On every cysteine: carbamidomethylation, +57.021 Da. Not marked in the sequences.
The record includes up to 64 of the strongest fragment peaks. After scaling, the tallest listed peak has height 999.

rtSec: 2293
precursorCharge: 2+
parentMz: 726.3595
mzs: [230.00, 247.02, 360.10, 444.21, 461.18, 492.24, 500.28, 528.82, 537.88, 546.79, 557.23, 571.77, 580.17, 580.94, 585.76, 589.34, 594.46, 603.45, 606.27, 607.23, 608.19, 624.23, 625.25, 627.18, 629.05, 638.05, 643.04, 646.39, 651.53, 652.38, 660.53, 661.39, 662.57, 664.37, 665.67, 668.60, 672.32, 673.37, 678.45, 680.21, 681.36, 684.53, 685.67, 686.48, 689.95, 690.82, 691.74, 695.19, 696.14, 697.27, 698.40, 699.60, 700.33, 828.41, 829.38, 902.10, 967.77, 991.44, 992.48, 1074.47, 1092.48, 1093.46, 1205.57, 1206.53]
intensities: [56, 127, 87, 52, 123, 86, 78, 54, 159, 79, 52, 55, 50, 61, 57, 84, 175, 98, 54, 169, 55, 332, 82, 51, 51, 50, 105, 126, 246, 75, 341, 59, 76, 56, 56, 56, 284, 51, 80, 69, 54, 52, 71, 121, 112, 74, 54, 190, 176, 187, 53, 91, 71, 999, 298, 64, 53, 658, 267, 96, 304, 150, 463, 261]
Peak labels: 247.02 = y2+; 360.10 = y3+; 461.18 = y4+; 624.23 = y5+; 500.28 = b4+; 557.23 = b5+; 672.32 = b6+; 828.41 = b8+; 991.44 = b9+; 1092.48 = b10+; 1205.57 = b11+; 603.45 = b11++; 660.53 = b12++; 230.00 = y2-NH3+; 444.21 = y4-NH3+; 606.27 = y5-H2O+; 607.23 = y5-NH3+; 1074.47 = b10-H2O+; 608.19 = y5-NH3+ 13C; 625.25 = y5+ 13C; 673.37 = b6+ 13C; 829.38 = b8+ 13C; 992.48 = b9+ 13C; 1093.46 = b10+ 13C; 1206.53 = b11+ 13C
Top hit: LRTEGDGVYTLNN
Estimated probability: 99%
Modified residues: none | Formula: C61H98N18O23 | Monoisotopic mass: 1450.7052 Da | Bond coverage: 8 of 12 | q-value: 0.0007 | From protein: Haptoglobin (HP, P00738) | Observed mass: 1450.704 Da | Order taken from the database: L1-E4, G7-V8

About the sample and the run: organism=Homo sapiens. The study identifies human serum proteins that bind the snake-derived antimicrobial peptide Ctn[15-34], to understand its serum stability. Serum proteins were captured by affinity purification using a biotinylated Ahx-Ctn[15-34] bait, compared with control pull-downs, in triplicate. The sample: material: serum; extract: affinity purification. Enzyme: trypsin. For these measurements the instrument was LTQ Orbitrap Velos and fragmentation was done by CID. The fragment scans are low resolution (about ±0.5 m/z).